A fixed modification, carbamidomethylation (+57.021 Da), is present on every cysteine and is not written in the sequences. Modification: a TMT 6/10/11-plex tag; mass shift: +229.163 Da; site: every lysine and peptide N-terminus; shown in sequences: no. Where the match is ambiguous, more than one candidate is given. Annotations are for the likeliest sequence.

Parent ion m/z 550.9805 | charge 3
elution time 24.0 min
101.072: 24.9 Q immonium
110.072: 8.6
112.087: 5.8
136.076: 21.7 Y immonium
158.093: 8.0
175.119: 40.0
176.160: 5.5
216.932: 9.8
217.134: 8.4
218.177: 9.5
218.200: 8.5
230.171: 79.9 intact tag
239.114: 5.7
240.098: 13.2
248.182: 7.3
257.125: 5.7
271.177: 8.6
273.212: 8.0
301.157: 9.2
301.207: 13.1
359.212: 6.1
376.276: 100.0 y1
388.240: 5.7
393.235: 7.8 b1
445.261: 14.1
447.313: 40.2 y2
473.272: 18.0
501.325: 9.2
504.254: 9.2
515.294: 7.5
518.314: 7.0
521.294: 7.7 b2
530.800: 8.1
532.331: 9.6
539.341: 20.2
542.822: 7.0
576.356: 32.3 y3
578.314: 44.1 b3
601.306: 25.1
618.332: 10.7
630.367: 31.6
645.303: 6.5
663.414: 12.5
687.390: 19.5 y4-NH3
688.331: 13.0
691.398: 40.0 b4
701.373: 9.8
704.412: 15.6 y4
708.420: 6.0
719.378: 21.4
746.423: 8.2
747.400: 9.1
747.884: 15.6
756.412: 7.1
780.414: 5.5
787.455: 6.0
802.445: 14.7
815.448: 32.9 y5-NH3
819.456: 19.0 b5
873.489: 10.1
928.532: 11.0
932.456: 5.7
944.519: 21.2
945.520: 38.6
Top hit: YQGLQQQEAK
ID confidence: confident
PTMs: only the fixed ones
Chemical formula: C67[13C]8H121N17[15N]2O22
Cleavages seen: 9 of 9
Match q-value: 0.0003
Species: Rattus norvegicus

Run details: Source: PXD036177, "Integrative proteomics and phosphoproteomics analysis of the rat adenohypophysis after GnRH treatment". The material is from Rattus norvegicus. Enzymatic digestion was performed using trypsin. The fragmentation method was HCD, and the measurements were made on Q Exactive HF.